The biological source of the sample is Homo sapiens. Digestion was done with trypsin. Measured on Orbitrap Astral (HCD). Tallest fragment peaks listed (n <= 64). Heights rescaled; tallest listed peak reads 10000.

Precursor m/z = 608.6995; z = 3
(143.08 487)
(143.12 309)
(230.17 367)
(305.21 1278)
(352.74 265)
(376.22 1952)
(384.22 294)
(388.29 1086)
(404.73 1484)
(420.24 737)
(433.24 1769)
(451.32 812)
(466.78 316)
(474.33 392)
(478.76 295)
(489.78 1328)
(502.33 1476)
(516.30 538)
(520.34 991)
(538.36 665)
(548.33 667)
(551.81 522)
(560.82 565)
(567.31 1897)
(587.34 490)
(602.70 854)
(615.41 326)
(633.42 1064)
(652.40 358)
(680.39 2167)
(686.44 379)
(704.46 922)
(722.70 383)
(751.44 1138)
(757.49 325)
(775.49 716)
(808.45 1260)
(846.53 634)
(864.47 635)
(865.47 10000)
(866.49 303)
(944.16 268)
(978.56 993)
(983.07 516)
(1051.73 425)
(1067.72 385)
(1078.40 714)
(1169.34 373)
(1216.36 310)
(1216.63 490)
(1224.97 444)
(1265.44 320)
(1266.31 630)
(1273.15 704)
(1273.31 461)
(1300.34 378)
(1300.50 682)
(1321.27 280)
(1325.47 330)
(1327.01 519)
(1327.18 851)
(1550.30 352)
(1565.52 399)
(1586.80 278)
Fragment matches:
865.47 b6
680.39 b3
567.31 b2
502.33 y2-H2O
305.21 cleaved tag
808.45 b5
751.44 b4
633.42 y3
978.56 b7
520.34 y2
704.46 y4
602.70 precursor-H2O 3+
451.32 y1
420.24 b1
775.49 y5
846.53 y6
143.08 internal AA
686.44 y4-H2O
652.40 a3
615.41 y3-H2O
757.49 y5-H2O
352.74 y4 2+
Peptide matches:
1) [TMTpro]-DFLAGGIAAAIS[Dehydrated]K[TMTpro] - 0.85
Modifications: a TMTpro tag on the N-terminus, dehydration on S12 and a TMTpro tag on K13; Chemical formula: C72[13C]14H140N16[15N]4O22; Calculated monoisotopic mass: 1823.0802 Da; Mass error: -1.9 ppm; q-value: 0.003; From protein: ADP/ATP translocase 3 (SLC25A6, P12236); Residues: 11-23; Protein's organism: Homo sapiens; Neutral mass: 1823.077 Da